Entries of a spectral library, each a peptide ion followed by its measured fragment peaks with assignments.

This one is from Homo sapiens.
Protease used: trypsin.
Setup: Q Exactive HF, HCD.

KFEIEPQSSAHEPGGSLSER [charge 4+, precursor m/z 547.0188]
175.12:24.1 <y1>
185.16:15.8
191.12:8.7
195.11:6.9
201.12:9.4 <SL internal>
207.11:7.3
212.75:8.5
213.12:6.8
213.16:9.9
226.12:14.2 <PQ internal>
246.16:12.3
267.11:9.9 <HE internal>
273.12:8.7
296.13:6.9 <SAH internal>
304.64:7.0
334.14:8.5
355.17:8.5
383.17:10.9 <SSAH internal>
387.20:12.8 <b3-H2O>
391.19:27.7 <y3>
401.71:10.0 <y8 2+>
405.21:9.6 <b3>
504.28:10.1 <y4>
512.21:14.6
516.24:9.4
518.30:16.4 <b4>
560.28:29.5
619.36:9.9
647.33:31.0
657.31:8.2 <y13 2+>
659.35:15.5
705.35:16.8 <y7>
752.34:7.2
767.33:19.6
784.39:9.9 <y8-H2O>
802.40:100.0 <y8>
822.41:14.3
875.42:13.9
880.42:18.5
931.45:16.4 <y9>
Chance of being right: 0.99